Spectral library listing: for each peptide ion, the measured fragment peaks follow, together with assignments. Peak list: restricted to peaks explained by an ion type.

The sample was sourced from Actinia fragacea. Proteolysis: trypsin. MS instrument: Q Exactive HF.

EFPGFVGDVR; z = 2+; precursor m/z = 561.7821
102.055 65 a1+
120.081 542 Imm-F
127.086 72 internal-PG-CO
155.081 398 internal-PG
175.119 233 y1+
219.149 51 internal-FV-CO
247.143 40 internal-FV
249.123 613 a2+
259.107 56 b2-H2O+
274.186 999 y2+
277.117 86 b2+
302.149 265 internal-FPG
401.217 79 internal-PGFV
413.182 45 b4-H2O+
423.725 530 y8++
446.234 255 y4+
545.303 294 y5+
573.265 162 internal-PGFVGD
692.370 250 y6+
749.391 670 y7+
846.443 738 y8+
Reliability: 99%

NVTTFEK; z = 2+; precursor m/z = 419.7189
102.055 107 Imm-E
120.081 575 Imm-F
129.102 522 y1-H2O+
130.086 249 y1-NH3+
147.112 419 y1+
186.123 999 a2+
214.118 126 b2+
258.144 183 y2-H2O+
276.155 188 y2+
423.222 270 y3+
524.270 198 y4+
625.317 597 y5+
Reliability: 99%

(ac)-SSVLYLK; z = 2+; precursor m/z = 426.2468
102.055 221 a1+
129.102 246 y1-H2O+
130.050 206 b1+
130.086 236 y1-NH3+
136.075 186 Imm-Y
147.112 502 y1+
159.112 730 internal-SV-CO
185.164 30 internal-VL-CO
187.107 209 internal-SV
199.071 185 b2-H2O+
213.160 59 internal-VL
217.082 33 b2+
242.186 68 y2-H2O+
249.159 216 internal-LY-CO
260.196 586 y2+
277.154 343 internal-LY
288.154 68 a3+
298.139 133 b3-H2O+
300.190 180 internal-SVL
316.150 119 b3+
376.221 64 internal-VLY
390.238 51 internal-LYL
411.222 47 b4-H2O+
417.242 41 precursor-H2O++
423.259 411 y3+
429.234 37 b4+
463.254 59 internal-SVLY
536.342 999 y4+
635.409 153 y5+
722.441 171 y6+
Reliability: 99%

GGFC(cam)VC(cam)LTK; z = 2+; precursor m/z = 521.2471
115.050 27 b2+
120.081 999 Imm-F
129.102 132 y1-H2O+
130.086 68 y1-NH3+
133.043 112 Imm-C(cam)
147.112 162 y1+
177.102 53 internal-GF-CO
197.128 21 internal-LT-H2O
205.097 24 internal-GF
215.138 61 internal-LT
230.149 21 y2-H2O+
232.111 35 internal-C(cam)V-CO
248.160 103 y2+
260.106 65 internal-C(cam)V
262.118 57 b3+
274.121 29 internal-C(cam)L
308.105 34 internal-FC(cam)
361.244 69 y3+
373.189 21 internal-VC(cam)L
375.168 32 internal-C(cam)LT
390.690 34 y6++
420.136 74 internal-C(cam)VC(cam)
620.342 185 y5+
780.371 299 y6+
Reliability: 99%